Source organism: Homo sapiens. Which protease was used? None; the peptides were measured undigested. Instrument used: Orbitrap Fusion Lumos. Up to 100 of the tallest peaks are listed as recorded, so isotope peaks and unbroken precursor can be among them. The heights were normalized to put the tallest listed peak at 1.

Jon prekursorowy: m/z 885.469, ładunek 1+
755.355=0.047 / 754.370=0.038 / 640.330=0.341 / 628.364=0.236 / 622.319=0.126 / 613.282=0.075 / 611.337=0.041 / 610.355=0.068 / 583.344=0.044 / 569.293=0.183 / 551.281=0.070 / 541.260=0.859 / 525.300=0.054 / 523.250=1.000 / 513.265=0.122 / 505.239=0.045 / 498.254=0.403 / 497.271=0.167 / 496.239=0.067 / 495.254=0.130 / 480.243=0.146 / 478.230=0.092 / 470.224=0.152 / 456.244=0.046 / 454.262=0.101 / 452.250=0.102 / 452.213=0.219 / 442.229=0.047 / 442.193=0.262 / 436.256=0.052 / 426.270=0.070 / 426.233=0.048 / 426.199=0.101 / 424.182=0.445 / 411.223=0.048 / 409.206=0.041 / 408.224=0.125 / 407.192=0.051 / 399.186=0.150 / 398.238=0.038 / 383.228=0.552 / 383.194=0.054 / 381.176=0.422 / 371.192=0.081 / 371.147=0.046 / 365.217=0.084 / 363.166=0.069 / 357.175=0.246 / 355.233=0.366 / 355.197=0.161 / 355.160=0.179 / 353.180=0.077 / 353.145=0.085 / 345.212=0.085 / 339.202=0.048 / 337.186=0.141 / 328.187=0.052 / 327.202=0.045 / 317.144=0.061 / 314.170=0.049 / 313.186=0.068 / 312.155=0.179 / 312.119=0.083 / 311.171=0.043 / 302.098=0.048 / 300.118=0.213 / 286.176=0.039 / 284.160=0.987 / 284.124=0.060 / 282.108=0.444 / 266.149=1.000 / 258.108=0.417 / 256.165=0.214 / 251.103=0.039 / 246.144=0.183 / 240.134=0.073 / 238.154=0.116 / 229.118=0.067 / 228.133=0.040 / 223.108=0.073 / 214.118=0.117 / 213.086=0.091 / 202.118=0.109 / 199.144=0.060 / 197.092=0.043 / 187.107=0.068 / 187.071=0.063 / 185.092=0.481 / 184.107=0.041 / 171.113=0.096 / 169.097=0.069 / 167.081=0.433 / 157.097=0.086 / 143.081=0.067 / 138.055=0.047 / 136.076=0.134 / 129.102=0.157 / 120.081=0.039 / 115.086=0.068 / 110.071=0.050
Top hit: AADPSVVNL
Confidence in the match: very high, 99%
Calculated monoisotopic mass: 884.4603 Da; Explained intensity: 52%; Cleavages seen: 7 of 8; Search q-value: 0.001; Organism: Homo sapiens; Neutral mass: 884.462 Da; Stretches of unproven order: none
Peak annotations:
a2+ 115.086
b2+ 143.081
y2-H2O+ 228.133
y2+ 246.144
b3+ 258.108
int(PSV-H2O) 266.149
int(DPS-H2O) 282.108
int(ADP) 284.124
int(PSV) 284.160
int(SVV) 286.176
int(DPS) 300.118
int(VVN) 313.186
y3-H2O+ 327.202
y3+ 345.212
b4+ 355.160
int(PSVV) 383.228
int(DPSV) 399.186
b5-H2O+ 424.182
y4-H2O+ 426.270
b5+ 442.193
int(PSVVN) 497.271
a6+ 513.265
b6-H2O+ 523.250
b6+ 541.260
y6-H2O+ 610.355
y6-NH3+ 611.337
b7-H2O+ 622.319
y6+ 628.364
b7+ 640.330
b8+ 754.370